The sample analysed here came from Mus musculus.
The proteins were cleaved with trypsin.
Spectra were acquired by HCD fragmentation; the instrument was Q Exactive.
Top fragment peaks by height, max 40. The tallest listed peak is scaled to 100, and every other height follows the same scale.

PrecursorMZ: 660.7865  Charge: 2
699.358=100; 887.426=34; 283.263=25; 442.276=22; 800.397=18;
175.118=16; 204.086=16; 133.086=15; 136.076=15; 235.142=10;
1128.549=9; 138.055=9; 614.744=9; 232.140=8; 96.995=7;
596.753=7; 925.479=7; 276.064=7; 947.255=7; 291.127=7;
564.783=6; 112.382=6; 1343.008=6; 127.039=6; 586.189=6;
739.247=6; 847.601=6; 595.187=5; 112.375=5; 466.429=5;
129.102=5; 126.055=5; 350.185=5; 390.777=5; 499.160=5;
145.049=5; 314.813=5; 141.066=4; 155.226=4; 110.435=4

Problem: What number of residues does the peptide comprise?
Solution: Residue count: 12.

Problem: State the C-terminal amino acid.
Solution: R, that is, arginine.

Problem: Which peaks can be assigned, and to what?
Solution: {"175.118": "y1 +R", "232.140": "y2 +G", "442.276": "y4 +PL", "699.358": "y6 +PC(+57.02)", "350.185": "y6^2", "800.397": "y7 +T", "141.066": "b2-H2O", "276.064": "int(DC(+57.02))"}

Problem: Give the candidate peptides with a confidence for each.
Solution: GTDC(+57.02)STPC(+57.02)PLGR
ID confidence: 99%

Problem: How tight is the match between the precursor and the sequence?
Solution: The m/z should be 660.7872 in theory, so the error is -1.0 ppm.

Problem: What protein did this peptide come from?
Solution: Multiple epidermal growth factor-like domains protein 10 (Megf10, Q6DIB5), residues 436 to 447.